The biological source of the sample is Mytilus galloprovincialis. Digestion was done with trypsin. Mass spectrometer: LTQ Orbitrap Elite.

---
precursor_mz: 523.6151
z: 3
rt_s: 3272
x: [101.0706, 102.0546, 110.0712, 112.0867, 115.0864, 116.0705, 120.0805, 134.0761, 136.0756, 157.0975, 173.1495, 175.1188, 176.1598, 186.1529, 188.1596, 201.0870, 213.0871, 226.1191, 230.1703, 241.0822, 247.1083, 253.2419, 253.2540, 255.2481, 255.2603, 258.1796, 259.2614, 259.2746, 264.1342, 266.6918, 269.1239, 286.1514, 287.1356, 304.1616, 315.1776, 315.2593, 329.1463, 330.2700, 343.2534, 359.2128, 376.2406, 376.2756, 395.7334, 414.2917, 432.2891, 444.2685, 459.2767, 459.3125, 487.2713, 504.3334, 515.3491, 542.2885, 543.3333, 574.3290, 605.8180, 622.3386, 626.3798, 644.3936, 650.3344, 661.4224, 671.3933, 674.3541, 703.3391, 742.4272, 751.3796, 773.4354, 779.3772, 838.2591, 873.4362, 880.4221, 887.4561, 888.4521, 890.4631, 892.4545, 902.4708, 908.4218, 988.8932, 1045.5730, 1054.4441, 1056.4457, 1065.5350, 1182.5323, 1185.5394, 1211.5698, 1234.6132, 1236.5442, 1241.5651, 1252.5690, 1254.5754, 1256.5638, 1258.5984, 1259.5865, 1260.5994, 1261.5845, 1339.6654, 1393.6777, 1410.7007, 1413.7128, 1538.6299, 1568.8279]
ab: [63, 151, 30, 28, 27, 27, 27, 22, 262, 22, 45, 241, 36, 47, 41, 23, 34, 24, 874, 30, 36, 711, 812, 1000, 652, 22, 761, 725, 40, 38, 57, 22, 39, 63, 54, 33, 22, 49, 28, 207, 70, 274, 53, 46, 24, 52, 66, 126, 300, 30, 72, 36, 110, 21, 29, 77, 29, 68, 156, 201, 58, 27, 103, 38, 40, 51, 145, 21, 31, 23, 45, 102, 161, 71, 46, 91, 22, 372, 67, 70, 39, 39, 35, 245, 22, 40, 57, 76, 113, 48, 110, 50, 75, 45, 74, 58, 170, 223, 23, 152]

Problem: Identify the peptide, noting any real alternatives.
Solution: (tmt)-EQYEEERK(tmt)
Probability correct: 0.99

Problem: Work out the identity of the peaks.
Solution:
mz,ion
230.1703,intact tag
487.2713,b2
376.2756,y1
136.0756,Y immonium
359.2128,b1
661.4224,y3
650.3344,b3
1568.8279,parent
102.0546,E immonium
779.3772,b4
908.4218,b5
622.3386,a3
515.3491,y2-NH3
644.3936,y3-NH3
459.2767,a2
101.0706,Q immonium
395.7334,y4^2
773.4354,y4-NH3
902.4708,y5-NH3
751.3796,a4
1065.5350,y6-NH3
266.6918,y2^2
605.8180,y7^2
112.0867,R-NH3 immonium
880.4221,a5
258.1796,y2-NH3^2

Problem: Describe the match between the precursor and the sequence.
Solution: Theory gives m/z 523.6155; the error is then -0.8 ppm.

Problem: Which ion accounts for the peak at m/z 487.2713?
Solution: The signal at m/z 487.2713 is annotated b2: the first 2 residues (EQ), charge 1+.

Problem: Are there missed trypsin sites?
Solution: n = 1; after R7.

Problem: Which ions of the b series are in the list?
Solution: b1, b2, b3, b4 and b5.